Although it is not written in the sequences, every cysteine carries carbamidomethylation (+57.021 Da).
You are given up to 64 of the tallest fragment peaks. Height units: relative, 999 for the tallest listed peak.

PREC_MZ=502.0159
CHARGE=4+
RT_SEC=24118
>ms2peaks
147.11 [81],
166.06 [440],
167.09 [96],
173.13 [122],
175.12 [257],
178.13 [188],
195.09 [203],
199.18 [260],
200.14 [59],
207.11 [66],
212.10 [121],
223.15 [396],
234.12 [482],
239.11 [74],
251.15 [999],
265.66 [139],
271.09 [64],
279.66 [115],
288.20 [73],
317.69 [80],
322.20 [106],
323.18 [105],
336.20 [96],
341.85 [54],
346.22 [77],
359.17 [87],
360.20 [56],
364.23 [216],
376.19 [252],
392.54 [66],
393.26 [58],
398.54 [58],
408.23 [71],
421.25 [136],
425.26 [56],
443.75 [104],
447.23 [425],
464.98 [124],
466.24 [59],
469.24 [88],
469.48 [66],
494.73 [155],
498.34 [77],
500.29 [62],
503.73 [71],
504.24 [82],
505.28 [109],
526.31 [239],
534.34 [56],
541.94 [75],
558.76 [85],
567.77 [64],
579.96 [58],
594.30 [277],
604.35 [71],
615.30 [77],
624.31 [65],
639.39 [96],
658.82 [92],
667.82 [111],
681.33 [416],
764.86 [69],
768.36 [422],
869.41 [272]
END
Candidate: IHLIGHSLGAHTSSFASNR
Confidence: 99%
Other contenders: none
Formula: C87H137N29O26
Error: +2.8 ppm
Backbone bonds with an ion: 15 of 18
Protein: Lipase domain-containing protein (TRIADDRAFT_57870, B3S1S7)
Precursor neutral mass: 2004.034 Da
Order not fixed by the main ion series: I1-H2, G9-A10, S17-N18
Labelled peaks:
175.12 y1
376.19 y3
447.23 y4
594.30 y5
681.33 y6
768.36 y7
869.41 y8
503.73 y9²⁺
567.77 y11²⁺
624.31 y12²⁺
667.82 y13²⁺
764.86 y15²⁺
251.15 b2
364.23 b3
534.34 b5
336.20 b6²⁺
500.29 b10²⁺
359.17 y3-NH3
494.73 y9-H2O²⁺
558.76 y11-H2O²⁺
615.30 y12-H2O²⁺
658.82 y13-H2O²⁺
346.22 b3-H2O
223.15 a2
167.09 internal GH-CO
195.09 internal GH
239.11 internal HT
421.25 internal HLIG
504.24 y9²⁺ M+1

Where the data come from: This one is from Trichoplax sp. H2. Cleaved with trypsin. Measured on Q Exactive (HCD).